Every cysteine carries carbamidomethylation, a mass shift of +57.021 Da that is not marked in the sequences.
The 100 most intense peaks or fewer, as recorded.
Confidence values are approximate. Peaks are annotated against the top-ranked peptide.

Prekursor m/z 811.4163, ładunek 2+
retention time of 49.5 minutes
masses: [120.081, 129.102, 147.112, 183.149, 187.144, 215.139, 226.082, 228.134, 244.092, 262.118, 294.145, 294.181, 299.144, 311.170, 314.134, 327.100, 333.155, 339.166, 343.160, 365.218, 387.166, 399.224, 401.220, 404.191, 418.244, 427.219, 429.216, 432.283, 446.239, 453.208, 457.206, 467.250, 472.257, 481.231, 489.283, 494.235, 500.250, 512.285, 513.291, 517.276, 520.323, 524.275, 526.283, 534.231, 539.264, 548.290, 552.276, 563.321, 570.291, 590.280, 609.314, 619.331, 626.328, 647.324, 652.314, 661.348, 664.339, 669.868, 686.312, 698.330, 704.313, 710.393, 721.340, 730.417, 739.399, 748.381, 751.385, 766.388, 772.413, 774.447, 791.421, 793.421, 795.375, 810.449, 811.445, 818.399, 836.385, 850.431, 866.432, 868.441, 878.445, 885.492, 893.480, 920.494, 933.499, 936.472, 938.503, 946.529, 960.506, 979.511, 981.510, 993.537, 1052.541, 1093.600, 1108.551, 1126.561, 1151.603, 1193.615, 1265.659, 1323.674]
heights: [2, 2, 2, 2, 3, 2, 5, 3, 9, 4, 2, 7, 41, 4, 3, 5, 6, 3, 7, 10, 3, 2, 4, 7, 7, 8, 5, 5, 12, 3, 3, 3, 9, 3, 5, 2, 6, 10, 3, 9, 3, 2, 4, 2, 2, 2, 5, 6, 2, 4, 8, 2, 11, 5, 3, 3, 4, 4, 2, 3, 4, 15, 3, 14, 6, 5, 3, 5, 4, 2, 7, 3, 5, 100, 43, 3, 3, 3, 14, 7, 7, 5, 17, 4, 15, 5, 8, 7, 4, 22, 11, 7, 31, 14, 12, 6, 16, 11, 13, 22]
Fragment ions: 147.11 [y1]; 432.28 [y4]; 563.32 [y5]; 710.39 [y6]; 938.50 [y8]; 1052.54 [y9]; 1151.60 [y10]; 1265.66 [y11]; 244.09 [b2]; 570.29 [b5]; 129.10 [y1-H2O]; 920.49 [y8-H2O]; 226.08 [b2-H2O]; 339.17 [b3-H2O]; 453.21 [b4-H2O]; 552.28 [b5-H2O]; 795.38 [b7-H2O]; 343.16 [int. VNE]; 457.21 [int. NVNE]; 120.08 [F immonium]
Assignment: ENINVNEVFMTIAK
Probability correct: 99%
PTMs: none
Elemental formula: C71H116N18O23S
Theoretical neutral mass: 1620.8181 Da
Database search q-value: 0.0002

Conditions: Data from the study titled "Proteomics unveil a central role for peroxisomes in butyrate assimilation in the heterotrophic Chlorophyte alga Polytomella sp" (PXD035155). Sample: Polytomella sp. SAG 198.80. Sample conditions: strain: SAG 198.80; material: cells; medium: HAP medium with acetate (1 gC/L); time: exponential growth phase. The digest was prepared with trypsin. Spectrometer: Q Exactive HF.